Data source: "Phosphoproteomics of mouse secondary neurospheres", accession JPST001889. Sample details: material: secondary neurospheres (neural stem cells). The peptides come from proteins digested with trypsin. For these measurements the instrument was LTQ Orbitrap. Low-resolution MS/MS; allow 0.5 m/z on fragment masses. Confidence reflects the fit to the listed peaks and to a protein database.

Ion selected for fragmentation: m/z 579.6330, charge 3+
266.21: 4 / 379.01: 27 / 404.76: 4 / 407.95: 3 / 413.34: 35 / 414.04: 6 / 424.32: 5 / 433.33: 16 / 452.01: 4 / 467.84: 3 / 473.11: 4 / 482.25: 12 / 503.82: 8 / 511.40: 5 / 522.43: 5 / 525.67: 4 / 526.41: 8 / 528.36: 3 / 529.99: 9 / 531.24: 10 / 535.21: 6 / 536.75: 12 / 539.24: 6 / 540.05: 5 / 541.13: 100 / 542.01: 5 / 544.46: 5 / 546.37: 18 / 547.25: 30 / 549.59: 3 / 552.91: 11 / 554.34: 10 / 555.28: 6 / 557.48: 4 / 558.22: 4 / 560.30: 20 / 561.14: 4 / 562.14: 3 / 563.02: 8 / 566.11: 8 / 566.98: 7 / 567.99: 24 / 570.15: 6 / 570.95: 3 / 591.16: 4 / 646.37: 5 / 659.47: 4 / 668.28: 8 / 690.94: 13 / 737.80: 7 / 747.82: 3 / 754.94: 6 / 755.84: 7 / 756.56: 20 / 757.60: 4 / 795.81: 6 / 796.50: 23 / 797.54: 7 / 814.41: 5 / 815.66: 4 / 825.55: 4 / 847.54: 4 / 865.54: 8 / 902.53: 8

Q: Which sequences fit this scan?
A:
1. EVKAEEKS(ph)PVSINVK 99%

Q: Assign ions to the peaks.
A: 413.34: y8-H3PO4²⁺, 547.25: parent-H3PO4³⁺, 379.01: y7²⁺, 756.56: y7, 560.30: y5, 690.94: y12²⁺, 536.75: y14³⁺, 482.25: b8-H2O²⁺, 526.41: y9²⁺, 503.82: y13³⁺, 668.28: b6-H2O, 814.41: b7, 757.60: y7 iso1, 825.55: y8-H3PO4, 659.47: y6, 561.14: y5 iso1

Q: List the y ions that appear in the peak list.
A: y5, y6, y7, y9, y12, y13 and y14.

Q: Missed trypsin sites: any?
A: Missed cleavages: 2; C-terminal to K3 and K7.

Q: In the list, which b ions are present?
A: b7.

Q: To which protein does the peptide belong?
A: Cyclin-L1 (Ccnl1, Q52KE7), residues 351 to 365.